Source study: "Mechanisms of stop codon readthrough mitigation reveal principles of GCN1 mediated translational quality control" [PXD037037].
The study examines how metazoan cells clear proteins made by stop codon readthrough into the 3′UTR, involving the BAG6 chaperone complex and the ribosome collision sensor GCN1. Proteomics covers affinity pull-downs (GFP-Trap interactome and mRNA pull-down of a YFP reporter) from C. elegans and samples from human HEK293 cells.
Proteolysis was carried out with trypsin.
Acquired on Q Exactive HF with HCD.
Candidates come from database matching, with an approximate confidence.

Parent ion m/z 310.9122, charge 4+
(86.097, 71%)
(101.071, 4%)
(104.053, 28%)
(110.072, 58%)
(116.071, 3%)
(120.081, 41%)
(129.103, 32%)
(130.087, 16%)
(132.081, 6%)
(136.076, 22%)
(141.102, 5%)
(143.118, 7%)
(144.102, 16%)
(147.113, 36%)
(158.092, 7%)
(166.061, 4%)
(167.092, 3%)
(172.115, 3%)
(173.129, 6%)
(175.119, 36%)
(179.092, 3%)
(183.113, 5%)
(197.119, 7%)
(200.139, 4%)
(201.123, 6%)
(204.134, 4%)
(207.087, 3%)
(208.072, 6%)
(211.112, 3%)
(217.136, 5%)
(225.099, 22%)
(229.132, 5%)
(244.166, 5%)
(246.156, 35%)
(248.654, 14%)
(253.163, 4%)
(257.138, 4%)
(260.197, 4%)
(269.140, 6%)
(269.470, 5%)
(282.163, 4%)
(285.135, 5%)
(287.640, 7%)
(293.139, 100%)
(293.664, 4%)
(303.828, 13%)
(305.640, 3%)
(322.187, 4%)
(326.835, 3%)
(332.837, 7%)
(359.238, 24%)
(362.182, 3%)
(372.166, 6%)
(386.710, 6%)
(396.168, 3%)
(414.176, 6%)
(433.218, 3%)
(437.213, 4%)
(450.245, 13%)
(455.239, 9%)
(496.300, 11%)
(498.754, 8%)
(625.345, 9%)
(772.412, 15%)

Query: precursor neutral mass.
1239.620 Da, from (m/z − 1.00728) × 4.

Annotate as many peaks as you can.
{"86.097": "L/I immonium", "104.053": "M immonium", "110.072": "H immonium", "120.081": "F immonium", "158.092": "y1-NH3+", "173.129": "int. LS-CO", "175.119": "y1+", "183.113": "int. LS-H2O", "201.123": "int. LS", "207.087": "int. SH-H2O", "217.136": "a2+", "225.099": "int. SH", "229.132": "y2-NH3+", "246.156": "y2+", "248.654": "y4++", "257.138": "int. HF-CO", "285.135": "int. HF", "303.828": "y7+++", "322.187": "int. HIA", "332.837": "y8+++", "359.238": "y3+", "372.166": "int. SHF", "386.710": "y6++", "396.168": "int. HFE-H2O", "414.176": "int. HFE", "455.239": "y7++", "496.300": "y4+", "498.754": "y8++", "625.345": "y5+", "772.412": "y6+"}

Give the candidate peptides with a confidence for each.
MLSHFEHIAR
Confidence: 99%

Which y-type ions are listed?
y1, y2, y3, y4, y5, y6, y7 and y8.

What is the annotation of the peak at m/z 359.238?
m/z 359.238, ion y3+, the last 3 residues (IAR), charge 1+.

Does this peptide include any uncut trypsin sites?
No, none.